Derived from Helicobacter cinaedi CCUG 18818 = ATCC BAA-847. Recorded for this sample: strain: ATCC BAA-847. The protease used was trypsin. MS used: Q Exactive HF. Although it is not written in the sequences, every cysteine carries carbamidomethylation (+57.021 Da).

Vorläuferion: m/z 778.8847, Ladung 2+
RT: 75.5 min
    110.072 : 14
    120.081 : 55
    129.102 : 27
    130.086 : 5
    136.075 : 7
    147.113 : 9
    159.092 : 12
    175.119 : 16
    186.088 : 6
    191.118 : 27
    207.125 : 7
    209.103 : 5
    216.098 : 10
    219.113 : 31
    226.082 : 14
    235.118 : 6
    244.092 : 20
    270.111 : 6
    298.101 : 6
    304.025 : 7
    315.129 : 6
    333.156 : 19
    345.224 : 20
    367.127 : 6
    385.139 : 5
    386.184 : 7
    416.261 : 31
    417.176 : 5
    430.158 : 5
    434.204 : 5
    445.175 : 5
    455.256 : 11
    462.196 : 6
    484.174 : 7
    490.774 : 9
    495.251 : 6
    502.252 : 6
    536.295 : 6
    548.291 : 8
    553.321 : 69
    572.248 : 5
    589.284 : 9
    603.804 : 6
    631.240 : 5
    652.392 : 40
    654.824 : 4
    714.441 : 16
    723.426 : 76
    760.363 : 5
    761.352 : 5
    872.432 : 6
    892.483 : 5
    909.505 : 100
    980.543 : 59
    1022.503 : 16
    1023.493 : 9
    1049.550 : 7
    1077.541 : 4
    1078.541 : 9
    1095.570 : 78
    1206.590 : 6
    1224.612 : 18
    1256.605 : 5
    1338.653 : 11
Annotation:
H immonium 110.072
F immonium 120.081
W immonium 159.092
y1 175.119
internal-AN 186.088
a2 191.118
internal-HA 209.103
internal-NE-CO 216.098
b2 219.113
internal-NE-H2O 226.082
internal-NE 244.092
internal-ANE 315.129
b3 333.156
y3 345.224
y4 416.261
internal-ANEN[Deamidated] 430.158
a4 434.204
b4-NH3 445.175
y8++ 455.256
b4 462.196
y9++ 490.774
y5-NH3 536.295
y10++ 548.291
y5 553.321
y11-H2O++ 603.804
b6-NH3 631.240
y6 652.392
y7 723.426
y8-NH3 892.483
y8 909.505
y9 980.543
y10-NH3 1078.541
y10 1095.570
y11-H2O 1206.590
y11 1224.612
y12 1338.653
Top candidate: FANEN[Deamidated]AWAVHAGLR
Match confidence: 0.99
Could also be: nothing close
Molecular formula: C70H101N21O20
Calculated monoisotopic mass: 1555.7532 Da
Precursor mass error: +1.1 ppm
Share of listed intensity explained: 79%
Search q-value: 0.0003
Measured neutral mass: 1555.755 Da